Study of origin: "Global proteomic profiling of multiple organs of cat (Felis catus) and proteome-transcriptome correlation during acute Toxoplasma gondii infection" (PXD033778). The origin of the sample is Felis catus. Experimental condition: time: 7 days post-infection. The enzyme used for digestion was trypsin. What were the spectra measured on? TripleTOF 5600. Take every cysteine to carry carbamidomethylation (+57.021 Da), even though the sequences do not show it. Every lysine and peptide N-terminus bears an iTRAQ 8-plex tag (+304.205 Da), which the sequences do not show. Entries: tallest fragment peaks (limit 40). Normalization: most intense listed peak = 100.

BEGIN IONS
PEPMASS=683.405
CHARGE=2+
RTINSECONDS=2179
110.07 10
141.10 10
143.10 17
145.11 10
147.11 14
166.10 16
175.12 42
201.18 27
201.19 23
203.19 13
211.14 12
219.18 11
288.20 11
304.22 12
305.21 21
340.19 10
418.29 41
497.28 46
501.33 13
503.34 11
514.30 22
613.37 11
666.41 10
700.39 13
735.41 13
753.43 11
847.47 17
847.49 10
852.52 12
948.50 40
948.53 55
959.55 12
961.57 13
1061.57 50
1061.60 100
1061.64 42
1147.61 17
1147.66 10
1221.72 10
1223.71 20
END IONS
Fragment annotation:
- 175.12: y1 +R
- 514.30: y4 +PLE
- 613.37: y5 +V
- 700.39: y6 +S
- 847.47: y7 +F
- 948.50: y8 +T
- 418.29: b1 +L
- 666.41: b3 +TF
- 852.52: b5 +SV
- 497.28: y4-NH3
- 501.33: b2-H2O
- 340.19: PLE internal
- 305.21: cleaved tag
Sequences that fit:
1. LTFSVPLER (secure, 99%)
Explained intensity: 35%; Bond coverage: 6 of 8; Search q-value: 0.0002; Protein match: DDHD domain-containing protein (PITPNM1, A0ABI7YY24); Measured neutral mass: 1364.795 Da